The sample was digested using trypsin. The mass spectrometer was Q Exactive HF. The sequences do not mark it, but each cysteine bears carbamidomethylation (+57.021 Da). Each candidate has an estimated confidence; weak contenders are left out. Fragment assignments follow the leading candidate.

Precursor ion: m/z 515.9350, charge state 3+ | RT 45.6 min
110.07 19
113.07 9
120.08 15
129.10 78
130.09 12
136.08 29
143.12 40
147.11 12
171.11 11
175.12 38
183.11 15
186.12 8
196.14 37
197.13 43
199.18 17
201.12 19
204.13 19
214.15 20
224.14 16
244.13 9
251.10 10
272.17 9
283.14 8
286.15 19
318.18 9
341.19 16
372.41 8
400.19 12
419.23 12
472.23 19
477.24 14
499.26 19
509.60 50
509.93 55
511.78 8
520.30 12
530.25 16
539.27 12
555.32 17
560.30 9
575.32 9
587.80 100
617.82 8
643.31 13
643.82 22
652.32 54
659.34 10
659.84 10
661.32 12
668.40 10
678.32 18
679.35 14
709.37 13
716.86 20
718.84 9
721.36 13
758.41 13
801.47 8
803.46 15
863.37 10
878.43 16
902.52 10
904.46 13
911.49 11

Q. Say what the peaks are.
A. 147.11 [y1 +K] | 204.13 [y2 +G] | 341.19 [y3 +H] | 555.32 [y5 +TL] | 668.40 [y6 +I] | 911.49 [y8 +NE] | 520.30 [y9(2+) +K] | 659.34 [y11(2+) +YD] | 716.86 [y12(2+) +D] | 129.10 [y1-H2O] | 130.09 [y1-NH3] | 186.12 [y2-H2O] | 511.78 [y9-NH3(2+)] | 201.12 [a2] | 509.93 [precursor-H2O(3+)] | 110.07 [immonium H] | 136.08 [immonium Y]

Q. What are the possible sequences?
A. {"IDYDKNEITLHGK": "99%"}

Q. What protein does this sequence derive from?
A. Fructose-1,6-bisphosphatase class 3 (fbp, A0ABN3ZEW6), residues 334 to 346.

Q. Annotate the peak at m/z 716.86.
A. You are looking at y12(2+) at m/z 716.86, which corresponds to the last 12 residues (DYDKNEITLHGK), charge 2+.

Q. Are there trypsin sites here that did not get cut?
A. 1 found, after K5.

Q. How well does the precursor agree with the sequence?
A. The calculated m/z is 515.9351, so the error is -0.2 ppm.